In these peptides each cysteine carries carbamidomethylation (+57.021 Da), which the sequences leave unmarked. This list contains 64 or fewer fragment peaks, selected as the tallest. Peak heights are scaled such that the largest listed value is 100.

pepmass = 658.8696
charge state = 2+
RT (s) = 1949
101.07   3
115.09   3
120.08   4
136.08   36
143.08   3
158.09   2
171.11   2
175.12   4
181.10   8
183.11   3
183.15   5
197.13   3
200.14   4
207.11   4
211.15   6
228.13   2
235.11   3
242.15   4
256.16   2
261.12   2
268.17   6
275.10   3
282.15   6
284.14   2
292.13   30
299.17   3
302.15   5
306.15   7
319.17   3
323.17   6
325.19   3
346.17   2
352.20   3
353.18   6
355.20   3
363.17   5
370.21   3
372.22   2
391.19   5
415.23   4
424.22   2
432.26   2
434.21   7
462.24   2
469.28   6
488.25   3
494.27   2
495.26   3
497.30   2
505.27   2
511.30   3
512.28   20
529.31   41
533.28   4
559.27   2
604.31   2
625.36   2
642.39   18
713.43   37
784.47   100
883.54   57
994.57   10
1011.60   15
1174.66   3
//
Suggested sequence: AAYQVAALPLGSR [0.99]
Calculated monoisotopic mass: 1315.7248 Da | Explained intensity: 85% | Bonds covered: 10 of 12 | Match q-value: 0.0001
Fragment assignments: [(101.07, "Imm-Q"), (115.09, "a2"), (136.08, "Imm-Y"), (143.08, "b2"), (158.09, "y1-17"), (171.11, "int(VA)"), (175.12, "y1"), (183.15, "int(LP-28)"), (200.14, "int(QV-28)"), (211.15, "int(LP)"), (228.13, "int(QV)"), (242.15, "int(VAA)"), (256.16, "int(AAL)"), (268.17, "int(PLG)"), (292.13, "int(YQ)"), (299.17, "int(QVA)"), (302.15, "y3-17"), (306.15, "b3"), (319.17, "y3"), (355.20, "int(PLGS)"), (363.17, "int(AYQ)"), (370.21, "int(QVAA)"), (415.23, "y4-17"), (432.26, "y4"), (434.21, "b4"), (462.24, "int(AYQV)"), (497.30, "y10-18^2"), (511.30, "y5-18"), (512.28, "y5-17"), (529.31, "y5"), (533.28, "b5"), (604.31, "b6"), (625.36, "y6-17"), (642.39, "y6"), (713.43, "y7"), (784.47, "y8"), (883.54, "y9"), (994.57, "y10-17"), (1011.60, "y10"), (1174.66, "y11")]

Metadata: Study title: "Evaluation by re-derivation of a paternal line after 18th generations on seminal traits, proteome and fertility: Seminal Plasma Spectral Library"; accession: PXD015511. The sample derives from Oryctolagus cuniculus. Pooled seminal plasma was resolved by 1D SDS-PAGE into 5 slices, in-gel trypsin digested, and analysed by nano-LC (C18, 30 min gradient) on a TripleTOF 5600 in data-dependent acquisition for a spectral library. Digestion of the proteins employed trypsin. The instrument in this experiment was TripleTOF 5600.